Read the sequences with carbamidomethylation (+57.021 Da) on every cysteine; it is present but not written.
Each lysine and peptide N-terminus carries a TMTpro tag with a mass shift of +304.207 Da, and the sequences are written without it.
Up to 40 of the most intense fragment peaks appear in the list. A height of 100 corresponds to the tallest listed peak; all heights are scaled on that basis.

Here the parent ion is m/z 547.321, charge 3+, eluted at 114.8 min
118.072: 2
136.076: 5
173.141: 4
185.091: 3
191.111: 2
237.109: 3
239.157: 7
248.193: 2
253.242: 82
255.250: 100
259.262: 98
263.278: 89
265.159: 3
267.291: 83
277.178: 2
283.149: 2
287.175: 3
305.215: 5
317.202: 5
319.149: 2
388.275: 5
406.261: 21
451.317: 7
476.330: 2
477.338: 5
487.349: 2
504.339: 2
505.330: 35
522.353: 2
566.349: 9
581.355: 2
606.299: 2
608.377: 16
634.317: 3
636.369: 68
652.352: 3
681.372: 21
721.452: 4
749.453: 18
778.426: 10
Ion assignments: 305.22 [intact tag], 406.26 [b1], 451.32 [y1], 477.34 [a2], 505.33 [b2], 566.35 [y2], 608.38 [a3], 636.37 [b3], 681.37 [y3], 749.45 [b4], 778.43 [y4]
Match: TVMLIPDDK - 99%
Modified residues: only the fixed ones
Formula: C61[13C]14H128N12[15N]4O21S
Theoretical neutral mass: 1638.9512 Da
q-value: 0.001
Species: Cricetulus griseus
Residues the ladder does not order: none

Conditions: The material is from Cricetulus griseus. The sample: run type: fraction series; strain: CHO-K1 GS; material: cells; extract: tryptic peptides, high pH reversed-phase fraction; fraction: fraction 3. enzyme=trypsin. Recorded on timsTOF Pro.